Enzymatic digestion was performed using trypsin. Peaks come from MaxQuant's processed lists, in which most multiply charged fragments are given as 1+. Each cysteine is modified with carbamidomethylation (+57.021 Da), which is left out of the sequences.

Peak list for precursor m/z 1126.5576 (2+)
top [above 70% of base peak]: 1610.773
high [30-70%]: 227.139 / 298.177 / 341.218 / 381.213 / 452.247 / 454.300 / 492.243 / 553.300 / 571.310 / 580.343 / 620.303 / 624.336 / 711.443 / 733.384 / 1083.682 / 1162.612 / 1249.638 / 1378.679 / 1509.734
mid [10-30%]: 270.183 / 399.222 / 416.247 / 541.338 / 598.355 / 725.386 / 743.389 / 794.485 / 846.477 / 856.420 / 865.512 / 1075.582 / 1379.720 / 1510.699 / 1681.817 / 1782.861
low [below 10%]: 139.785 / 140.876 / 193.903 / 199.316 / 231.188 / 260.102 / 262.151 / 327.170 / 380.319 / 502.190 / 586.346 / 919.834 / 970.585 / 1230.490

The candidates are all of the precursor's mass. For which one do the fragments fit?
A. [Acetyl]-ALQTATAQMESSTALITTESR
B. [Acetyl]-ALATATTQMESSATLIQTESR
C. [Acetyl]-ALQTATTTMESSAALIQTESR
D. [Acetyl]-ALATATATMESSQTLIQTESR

[Acetyl]-ALATATATMESSQTLIQTESR (D). b and y ions that find a matching peak: 3 for A, 12 for B, 8 for C and 18 for D.

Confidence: confident
Ions assigned: 262.15 (y(2)), 492.24 (y(4)), 620.30 (y(5)), 733.38 (y(6)), 846.48 (y(7)), 1075.58 (y(9)), 1162.61 (y(10)), 1249.64 (y(11)), 1378.68 (y(12)), 1509.73 (y(13)), 1610.77 (y(14)), 1681.82 (y(15)), 1782.86 (y(16)), 227.14 (b(2)), 298.18 (b(3)), 399.22 (b(4)), 571.31 (b(6)), 743.39 (b(8)), 381.21 (b(4)-H2O), 452.25 (b(5)-H2O), 553.30 (b(6)-H2O), 624.34 (b(7)-H2O), 725.39 (b(8)-H2O), 856.42 (b(9)-H2O), 270.18 (a(3))